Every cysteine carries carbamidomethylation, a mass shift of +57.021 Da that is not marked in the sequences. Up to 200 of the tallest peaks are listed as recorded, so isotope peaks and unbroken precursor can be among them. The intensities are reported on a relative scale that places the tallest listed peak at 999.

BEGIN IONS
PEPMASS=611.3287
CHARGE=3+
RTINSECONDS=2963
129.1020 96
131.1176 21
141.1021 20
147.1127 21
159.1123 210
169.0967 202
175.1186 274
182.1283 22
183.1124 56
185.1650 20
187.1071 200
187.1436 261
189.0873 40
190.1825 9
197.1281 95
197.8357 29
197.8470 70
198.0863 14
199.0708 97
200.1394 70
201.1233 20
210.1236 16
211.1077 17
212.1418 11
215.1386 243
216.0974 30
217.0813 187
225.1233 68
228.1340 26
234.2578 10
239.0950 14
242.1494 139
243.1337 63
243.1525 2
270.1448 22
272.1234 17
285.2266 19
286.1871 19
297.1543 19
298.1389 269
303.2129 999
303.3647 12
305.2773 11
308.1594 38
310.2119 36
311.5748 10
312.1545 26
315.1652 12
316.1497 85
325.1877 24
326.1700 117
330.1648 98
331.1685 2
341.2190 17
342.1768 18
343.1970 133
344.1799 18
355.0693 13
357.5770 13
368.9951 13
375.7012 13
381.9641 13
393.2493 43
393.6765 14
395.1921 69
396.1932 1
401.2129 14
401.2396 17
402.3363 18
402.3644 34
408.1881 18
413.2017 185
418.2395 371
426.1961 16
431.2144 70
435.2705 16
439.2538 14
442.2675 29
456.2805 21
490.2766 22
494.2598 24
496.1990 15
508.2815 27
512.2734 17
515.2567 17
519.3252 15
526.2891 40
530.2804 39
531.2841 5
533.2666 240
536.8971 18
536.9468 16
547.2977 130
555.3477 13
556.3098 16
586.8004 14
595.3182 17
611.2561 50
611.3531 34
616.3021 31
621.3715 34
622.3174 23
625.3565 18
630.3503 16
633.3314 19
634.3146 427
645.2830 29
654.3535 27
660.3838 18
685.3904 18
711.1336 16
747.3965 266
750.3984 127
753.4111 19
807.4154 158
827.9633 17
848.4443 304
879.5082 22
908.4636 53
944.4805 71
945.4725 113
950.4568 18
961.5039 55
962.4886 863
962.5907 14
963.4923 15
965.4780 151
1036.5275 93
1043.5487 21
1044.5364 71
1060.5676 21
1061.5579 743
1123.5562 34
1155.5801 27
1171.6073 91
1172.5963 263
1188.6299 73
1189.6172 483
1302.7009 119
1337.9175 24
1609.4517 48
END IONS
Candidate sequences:
* VSELTIQVNTLTN(deam)DKR (99%)
Modifications: deamidation on N13
Elemental formula: C77H134N22O29
Calculated mass: 1830.9687 Da
Matched intensity: 77%
Bond coverage: 13 of 15
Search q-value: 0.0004
Fragment annotation:
- 159.11: a2+
- 169.10: b2-H2O+
- 175.12: y1+
- 187.11: b2+
- 187.14: internal LT-CO
- 189.09: internal SE-CO
- 197.13: internal LT-H2O
- 198.09: internal NT-H2O
- 199.07: internal SE-H2O
- 200.14: internal QV-CO
- 215.14: internal LT
- 216.10: internal NT
- 217.08: internal SE
- 225.12: internal EL-H2O
- 228.13: internal QV
- 242.15: internal IQ
- 243.13: internal EL
- 243.15: internal IQ isotope
- 286.19: y2-NH3+
- 297.15: internal VNT-H2O
- 298.14: b3-H2O+
- 303.21: y2+
- 312.15: internal SEL-H2O
- 315.17: internal VNT
- 316.15: b3+
- 325.19: internal TIQ-H2O
- 326.17: internal ELT-H2O
- 330.16: internal SEL
- 331.17: internal SEL isotope
- 341.22: internal IQV
- 342.18: internal QVN
- 343.20: internal TIQ
- 344.18: internal ELT
- 401.21: y3-NH3+
- 418.24: y3+
- 431.21: internal SELT
- 442.27: internal TIQV
- 456.28: internal LTIQ
- 512.27: b5-H2O+
- 515.26: y4-H2O+
- 530.28: b5+
- 531.28: b5+ isotope
- 533.27: y4+
- 586.80: y10-NH3++
- 616.30: y5-H2O+
- 625.36: b6-H2O+
- 634.31: y5+
- 747.40: y6+
- 750.40: y13-NH3++
- 753.41: b7-H2O+
- 848.44: y7+
- 944.48: y8-H2O+
- 962.49: y8+
- 963.49: y8+ isotope
- 1043.55: y9-H2O+
- 1044.54: y9-NH3+
- 1061.56: y9+
- 1171.61: y10-H2O+
- 1172.60: y10-NH3+
- 1189.62: y10+
- 1302.70: y11+

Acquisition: The analysed material came from Schistosoma mansoni. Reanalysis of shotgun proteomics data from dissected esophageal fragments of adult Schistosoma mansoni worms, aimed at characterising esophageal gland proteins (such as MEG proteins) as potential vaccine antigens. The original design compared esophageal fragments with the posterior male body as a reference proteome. Sample conditions: material: esophageal fragment of adult worm; time: adult, 45 days after mouse infection. Enzymatic digestion was performed using trypsin. MS used: Q Exactive HF.